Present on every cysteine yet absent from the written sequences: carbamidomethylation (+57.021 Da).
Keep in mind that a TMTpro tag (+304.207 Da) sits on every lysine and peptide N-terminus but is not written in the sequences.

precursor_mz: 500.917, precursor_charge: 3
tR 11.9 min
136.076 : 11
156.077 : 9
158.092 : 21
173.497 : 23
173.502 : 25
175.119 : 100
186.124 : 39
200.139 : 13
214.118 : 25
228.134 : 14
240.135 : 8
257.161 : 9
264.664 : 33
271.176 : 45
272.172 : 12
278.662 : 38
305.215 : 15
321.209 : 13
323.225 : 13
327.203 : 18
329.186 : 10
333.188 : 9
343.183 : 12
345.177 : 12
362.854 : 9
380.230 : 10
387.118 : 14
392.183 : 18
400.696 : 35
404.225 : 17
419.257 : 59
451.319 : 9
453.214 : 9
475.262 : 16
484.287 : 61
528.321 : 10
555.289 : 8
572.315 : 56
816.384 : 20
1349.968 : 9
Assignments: y1 +R (175.119), y3 +GT (333.188), y4 +A (404.225), y5 +A (475.262), y6 +P (572.315), y8 +DE (816.384), b1 +N (419.257), b2 2+ +H (278.662), b3 2+ +E (343.183), b4 2+ +D (400.696), y1-NH3 (158.092), y6-NH3 (555.289), b4-NH3 2+ (392.183), a2 (528.321), int PAA (240.135), intact tag (305.215)
Best candidate: NHEDEPAAGTR 99%
Elemental formula: C55[13C]7H98N18[15N]2O23
Intensity explained: 50%
Bond coverage: 9 of 10
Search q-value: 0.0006
From protein: La ribonucleoprotein domain family, member 6 (Predicted) (Larp6, A6J549)
Residues: 305-315
Species: Rattus norvegicus
Observed mass: 1499.729 Da
Residues the ladder does not order: G9-T10

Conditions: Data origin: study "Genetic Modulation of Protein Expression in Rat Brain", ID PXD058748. Origin (species): Rattus norvegicus. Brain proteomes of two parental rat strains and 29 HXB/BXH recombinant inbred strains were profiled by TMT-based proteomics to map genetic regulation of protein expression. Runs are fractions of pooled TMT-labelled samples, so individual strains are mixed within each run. Sample conditions: material: whole brain. Digestion enzyme: trypsin. Mass spectrometer Orbitrap Fusion, fragmentation HCD.